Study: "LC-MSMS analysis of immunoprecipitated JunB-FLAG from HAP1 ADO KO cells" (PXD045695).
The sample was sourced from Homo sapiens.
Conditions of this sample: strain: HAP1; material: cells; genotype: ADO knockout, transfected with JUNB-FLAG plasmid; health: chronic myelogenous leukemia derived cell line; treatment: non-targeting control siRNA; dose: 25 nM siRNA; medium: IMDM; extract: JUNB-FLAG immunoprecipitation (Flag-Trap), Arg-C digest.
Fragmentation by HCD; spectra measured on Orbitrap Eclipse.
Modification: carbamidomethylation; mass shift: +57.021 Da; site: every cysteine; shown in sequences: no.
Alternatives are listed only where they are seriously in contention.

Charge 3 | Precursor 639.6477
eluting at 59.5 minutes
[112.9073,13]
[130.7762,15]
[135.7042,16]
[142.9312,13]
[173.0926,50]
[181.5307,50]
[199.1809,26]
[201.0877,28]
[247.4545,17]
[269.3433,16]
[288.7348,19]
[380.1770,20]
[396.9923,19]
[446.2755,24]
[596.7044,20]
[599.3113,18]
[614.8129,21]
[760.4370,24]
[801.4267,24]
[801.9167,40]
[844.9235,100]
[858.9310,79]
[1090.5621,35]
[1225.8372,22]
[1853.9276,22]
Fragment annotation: 858.9310 is y16++, 173.0926 is a2, 1090.5621 is y10, 201.0877 is b2, 446.2755 is y4, 801.4267 is y15++, 760.4370 is y7
Best hit: AEDGGIFHCVASNIASIR
Est. probability: 90%
PTMs: only the fixed ones
Formula: C81H129N25O27S
Backbone bonds with an ion: 5 of 17
Source protein: Immunoglobulin superfamily DCC subclass member 3 (IGDCC3, Q8IVU1)
Precursor neutral mass: 1915.921 Da
Stretches of unproven order: A1-E2, G4-H8, C9-A11, S12-I14, A15-R18